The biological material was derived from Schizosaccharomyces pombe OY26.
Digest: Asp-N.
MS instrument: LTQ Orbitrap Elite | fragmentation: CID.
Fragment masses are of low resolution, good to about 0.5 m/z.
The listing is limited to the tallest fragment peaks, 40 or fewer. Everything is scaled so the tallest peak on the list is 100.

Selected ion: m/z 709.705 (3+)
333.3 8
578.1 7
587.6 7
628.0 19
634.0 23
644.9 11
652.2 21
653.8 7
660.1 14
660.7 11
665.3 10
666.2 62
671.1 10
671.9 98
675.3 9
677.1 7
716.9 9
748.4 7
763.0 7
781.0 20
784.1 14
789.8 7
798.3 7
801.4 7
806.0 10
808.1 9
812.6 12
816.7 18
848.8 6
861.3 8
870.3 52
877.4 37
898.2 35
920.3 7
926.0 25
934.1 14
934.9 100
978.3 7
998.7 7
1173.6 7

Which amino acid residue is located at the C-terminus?
Leucine or isoleucine, symbol L/I.

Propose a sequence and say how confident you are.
{"DGC[+57.0215]YAKFLNKRGSLQEKL": 0.99}

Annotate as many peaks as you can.
716.9 [y12^2], 781.0 [y13^2], 816.7 [y14^2], 898.2 [y15^2], 978.3 [y16^2], 333.3 [b3], 806.0 [b14^2], 870.3 [b15^2], 934.9 [b16^2], 998.7 [b17^2], 666.2 [b17^3]